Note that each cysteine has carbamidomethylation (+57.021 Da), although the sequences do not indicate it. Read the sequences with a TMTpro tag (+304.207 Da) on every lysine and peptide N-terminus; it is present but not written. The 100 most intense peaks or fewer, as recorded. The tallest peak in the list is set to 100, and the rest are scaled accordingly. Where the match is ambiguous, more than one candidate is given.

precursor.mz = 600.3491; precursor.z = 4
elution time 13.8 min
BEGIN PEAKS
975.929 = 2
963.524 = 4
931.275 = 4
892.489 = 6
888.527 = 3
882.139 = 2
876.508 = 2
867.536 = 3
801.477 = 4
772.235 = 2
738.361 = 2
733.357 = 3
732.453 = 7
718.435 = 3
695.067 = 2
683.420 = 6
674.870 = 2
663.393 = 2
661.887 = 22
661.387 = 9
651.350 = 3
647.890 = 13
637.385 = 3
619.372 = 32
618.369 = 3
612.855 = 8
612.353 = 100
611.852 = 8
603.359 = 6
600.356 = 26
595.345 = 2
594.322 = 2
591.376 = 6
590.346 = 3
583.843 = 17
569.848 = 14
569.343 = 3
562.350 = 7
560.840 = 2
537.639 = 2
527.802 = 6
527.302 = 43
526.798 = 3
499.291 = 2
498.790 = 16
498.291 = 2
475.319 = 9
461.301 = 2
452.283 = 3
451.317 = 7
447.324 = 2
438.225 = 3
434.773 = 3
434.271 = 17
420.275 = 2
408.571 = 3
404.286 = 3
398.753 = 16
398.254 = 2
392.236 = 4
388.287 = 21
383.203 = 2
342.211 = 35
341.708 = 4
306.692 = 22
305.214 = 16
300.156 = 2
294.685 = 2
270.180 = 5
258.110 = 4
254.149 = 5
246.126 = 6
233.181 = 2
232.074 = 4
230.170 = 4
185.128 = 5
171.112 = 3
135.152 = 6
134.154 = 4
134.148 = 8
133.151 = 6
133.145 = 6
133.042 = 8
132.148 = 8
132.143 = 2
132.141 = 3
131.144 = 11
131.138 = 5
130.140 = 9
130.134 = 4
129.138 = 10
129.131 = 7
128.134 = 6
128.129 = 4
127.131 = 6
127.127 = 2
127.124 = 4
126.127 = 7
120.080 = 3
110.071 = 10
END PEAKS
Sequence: VAHALAEGLGVIACIGE[-18.0106]K (prob. 90%)
PTMs: dehydration on E17; Matched intensity: 73%; Protein match: Triosephosphate isomerase (TPI1, P60174); Location: 114-131; Measured neutral mass: 2397.367 Da; Order not fixed by the main ion series: none
Fragment matches: immonium H at 110.071, reporter at 126.127, reporter at 127.124, reporter at 127.127, reporter at 127.131, reporter at 128.129, reporter at 128.134, reporter at 129.131, reporter at 129.138, reporter at 130.134, reporter at 130.140, reporter at 131.138, reporter at 131.144, reporter at 132.141, reporter at 132.143, reporter at 132.148, immonium C(cam) at 133.042, reporter at 133.145, reporter at 133.151, reporter at 134.148, reporter at 134.154, reporter at 135.152, internal GL at 171.112, internal AL at 185.128, internal AC at 232.074, internal AEG at 258.110, internal LGV at 270.180, internal EGL at 300.156, cleaved tag at 305.214, b3++ at 306.692, b4++ at 342.211, b5++ at 398.753, b1 at 404.286, b6++ at 434.271, b6++ M+1 at 434.773, a2 at 447.324, y1 at 451.317, b2 at 475.319, b7++ at 498.790, b7++ M+1 at 499.291, b8++ at 527.302, b8++ M+1 at 527.802, y2 at 562.350, b9++ at 583.843, b10++ at 612.353, b10++ M+1 at 612.855, y3 at 619.372, b11++ at 661.887, b4 at 683.420, b12++ at 718.435, y4 at 732.453, b6 at 867.536, y5 at 892.489, y6 at 963.524

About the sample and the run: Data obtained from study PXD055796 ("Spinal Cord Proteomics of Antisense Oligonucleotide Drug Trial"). Species of origin: Homo sapiens. The sample: run type: fraction series; material: spinal cord tissue; extract: high-pH reversed-phase peptide fraction; fraction: 25. enzyme=trypsin. Instrument: Orbitrap Astral, HCD.